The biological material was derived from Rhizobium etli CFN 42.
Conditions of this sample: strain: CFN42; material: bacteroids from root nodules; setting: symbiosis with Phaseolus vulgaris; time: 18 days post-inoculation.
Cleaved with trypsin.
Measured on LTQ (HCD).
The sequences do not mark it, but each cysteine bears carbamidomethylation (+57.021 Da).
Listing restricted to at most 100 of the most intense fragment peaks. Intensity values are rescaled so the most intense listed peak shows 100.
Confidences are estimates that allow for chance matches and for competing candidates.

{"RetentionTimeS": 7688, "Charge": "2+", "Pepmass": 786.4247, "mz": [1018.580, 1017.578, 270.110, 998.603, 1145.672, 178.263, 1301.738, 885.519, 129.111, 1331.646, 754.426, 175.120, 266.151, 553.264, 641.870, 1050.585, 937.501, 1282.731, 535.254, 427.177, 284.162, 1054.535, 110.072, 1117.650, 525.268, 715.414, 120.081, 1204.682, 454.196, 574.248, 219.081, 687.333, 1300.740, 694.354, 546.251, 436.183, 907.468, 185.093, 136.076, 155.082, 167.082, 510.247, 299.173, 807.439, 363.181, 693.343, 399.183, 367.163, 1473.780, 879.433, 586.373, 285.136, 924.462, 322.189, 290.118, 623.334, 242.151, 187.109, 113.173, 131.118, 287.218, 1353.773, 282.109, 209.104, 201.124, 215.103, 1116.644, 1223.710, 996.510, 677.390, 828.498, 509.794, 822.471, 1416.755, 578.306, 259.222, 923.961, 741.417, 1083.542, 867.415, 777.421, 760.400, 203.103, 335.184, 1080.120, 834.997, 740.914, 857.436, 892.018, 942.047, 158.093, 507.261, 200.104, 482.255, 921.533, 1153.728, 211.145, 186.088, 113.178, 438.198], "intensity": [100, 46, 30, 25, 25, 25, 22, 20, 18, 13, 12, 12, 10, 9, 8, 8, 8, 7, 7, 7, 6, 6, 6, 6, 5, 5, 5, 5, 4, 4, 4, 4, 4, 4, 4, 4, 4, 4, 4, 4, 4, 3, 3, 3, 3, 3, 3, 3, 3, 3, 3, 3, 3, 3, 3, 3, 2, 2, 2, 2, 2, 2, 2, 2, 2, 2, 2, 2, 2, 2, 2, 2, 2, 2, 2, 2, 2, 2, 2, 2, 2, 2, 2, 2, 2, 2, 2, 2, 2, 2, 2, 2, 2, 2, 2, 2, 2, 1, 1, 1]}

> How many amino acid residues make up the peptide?
Residues: 14.

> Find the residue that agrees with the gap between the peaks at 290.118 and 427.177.
Observed 137.059, residue mass 137.059, matched to histidine (H).

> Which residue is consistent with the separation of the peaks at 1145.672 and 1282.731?
The gap equals 137.059 and corresponds to histidine (H), which has a residue mass of 137.059.

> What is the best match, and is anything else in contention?
M(ox)AAHFLGIELNAIR
Match confidence: secure
Not ruled out: none found

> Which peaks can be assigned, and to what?
110.072 -> H immonium | 120.081 -> F immonium | 155.082 -> b2-CH4SO | 158.093 -> y1-NH3 | 175.120 -> y1 | 219.081 -> b2 | 290.118 -> b3 | 299.173 -> LNA internal | 363.181 -> b4-CH4SO | 399.183 -> a4 | 427.177 -> b4 | 510.247 -> b5-CH4SO | 546.251 -> a5 | 574.248 -> b5 | 586.373 -> y5 | 623.334 -> b6-CH4SO | 641.870 -> y11++ | 677.390 -> y12++ | 687.333 -> b6 | 715.414 -> y6 | 754.426 -> prec-CH4SO++ | 777.421 -> prec-H2O++ | 828.498 -> y7 | 857.436 -> b8 | 885.519 -> y8 | 998.603 -> y9 | 1145.672 -> y10 | 1282.731 -> y11 | 1353.773 -> y12

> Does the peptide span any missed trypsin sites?
No missed sites.

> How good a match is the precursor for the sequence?
m/z (calc) = 786.4218; error = +3.7 ppm.

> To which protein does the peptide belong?
Glutathione S-transferase protein (gstch7, Q2KA51), residues 17 to 30.

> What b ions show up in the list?
b2, b3, b4, b5, b6 and b8.